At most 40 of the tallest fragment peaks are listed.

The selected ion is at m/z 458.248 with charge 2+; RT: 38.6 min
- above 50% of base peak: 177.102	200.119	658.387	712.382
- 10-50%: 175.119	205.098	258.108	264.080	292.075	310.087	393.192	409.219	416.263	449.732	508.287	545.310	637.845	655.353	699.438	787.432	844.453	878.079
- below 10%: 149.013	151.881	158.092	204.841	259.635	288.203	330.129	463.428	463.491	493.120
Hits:
* QELEQLR, probability 50%
* QELEQIR, probability 50%
Precursor neutral mass: 914.481 Da
Explained peaks, assuming the first:
- y5, 658.39
- y4, 545.31
- y3, 416.26
- b2, 258.11
- y1, 175.12
- y6, 787.43
- precursor-NH3++, 449.73
- y2, 288.20
- y1-NH3, 158.09

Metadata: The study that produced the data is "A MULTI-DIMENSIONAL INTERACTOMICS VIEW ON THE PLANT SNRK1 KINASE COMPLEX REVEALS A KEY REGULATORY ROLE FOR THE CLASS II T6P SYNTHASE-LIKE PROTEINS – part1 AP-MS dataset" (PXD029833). The sample was obtained from Arabidopsis thaliana. Cleavage enzyme: trypsin.